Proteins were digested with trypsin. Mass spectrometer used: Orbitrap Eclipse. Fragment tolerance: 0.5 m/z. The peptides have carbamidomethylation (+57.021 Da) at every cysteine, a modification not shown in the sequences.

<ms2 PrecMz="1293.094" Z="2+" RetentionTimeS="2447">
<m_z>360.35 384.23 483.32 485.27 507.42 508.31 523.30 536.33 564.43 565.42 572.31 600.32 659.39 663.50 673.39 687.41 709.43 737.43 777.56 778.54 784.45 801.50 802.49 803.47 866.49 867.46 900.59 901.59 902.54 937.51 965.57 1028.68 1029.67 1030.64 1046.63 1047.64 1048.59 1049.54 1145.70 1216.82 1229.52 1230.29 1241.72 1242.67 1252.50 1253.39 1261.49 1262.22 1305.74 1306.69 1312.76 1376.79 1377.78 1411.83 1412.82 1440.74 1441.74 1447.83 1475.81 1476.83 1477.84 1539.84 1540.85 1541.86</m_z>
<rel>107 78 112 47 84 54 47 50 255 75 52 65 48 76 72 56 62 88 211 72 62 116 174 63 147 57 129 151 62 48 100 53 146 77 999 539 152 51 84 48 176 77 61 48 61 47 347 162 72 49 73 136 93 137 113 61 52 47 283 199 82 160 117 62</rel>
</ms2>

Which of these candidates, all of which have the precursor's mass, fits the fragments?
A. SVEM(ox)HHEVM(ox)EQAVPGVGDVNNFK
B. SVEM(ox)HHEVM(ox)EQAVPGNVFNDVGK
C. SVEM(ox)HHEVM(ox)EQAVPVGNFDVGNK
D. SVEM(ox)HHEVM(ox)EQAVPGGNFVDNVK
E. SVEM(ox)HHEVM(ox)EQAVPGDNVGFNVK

Pick E, SVEM(ox)HHEVM(ox)EQAVPGDNVGFNVK. Matched b and y ions per candidate: 10 for A, 11 for B, 10 for C, 11 for D and 15 for E.

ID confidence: secure, 99%
Peaks accounted for: 360.35 y3, 507.42 y4, 564.43 y5, 565.42 y5 13C, 572.31 a5, 600.32 b5, 663.50 y6, 709.43 a6, 737.43 b6, 777.56 y7, 778.54 y7 13C, 866.49 b7, 867.46 b7 13C, 937.51 a8, 965.57 b8, 1028.68 y10-18, 1029.67 y10-17, 1030.64 y10-17 13C, 1046.63 y10, 1047.64 y10 13C, 1145.70 y11, 1216.82 y12, 1241.72 b10, 1242.67 b10 13C, 1440.74 b12, 1441.74 b12 13C, 1539.84 b13, 1540.85 b13 13C